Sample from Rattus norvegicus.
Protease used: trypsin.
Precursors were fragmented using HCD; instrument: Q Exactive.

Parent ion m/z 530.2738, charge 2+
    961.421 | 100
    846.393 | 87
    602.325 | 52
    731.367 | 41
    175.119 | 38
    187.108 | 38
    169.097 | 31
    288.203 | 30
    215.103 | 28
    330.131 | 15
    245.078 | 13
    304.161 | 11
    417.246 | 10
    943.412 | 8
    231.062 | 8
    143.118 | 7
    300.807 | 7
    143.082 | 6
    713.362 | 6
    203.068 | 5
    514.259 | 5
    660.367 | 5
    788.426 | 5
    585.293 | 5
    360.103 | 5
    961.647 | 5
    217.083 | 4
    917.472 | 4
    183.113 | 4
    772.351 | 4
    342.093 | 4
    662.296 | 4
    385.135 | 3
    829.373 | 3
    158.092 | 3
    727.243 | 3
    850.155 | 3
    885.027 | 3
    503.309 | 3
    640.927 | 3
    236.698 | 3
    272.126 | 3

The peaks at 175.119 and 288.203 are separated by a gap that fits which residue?
That is a gap of 113.084, so it matches leucine or isoleucine (L/I) (residue mass 113.084).

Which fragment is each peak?
b2 143.08 | y1-NH3 158.09 | y1 175.12 | b3 272.13 | y2 288.20 | y5 660.37 | b7 772.35 | y6 788.43 | y7 917.47

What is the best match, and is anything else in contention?
AAEQEKDIR (prob. 99%)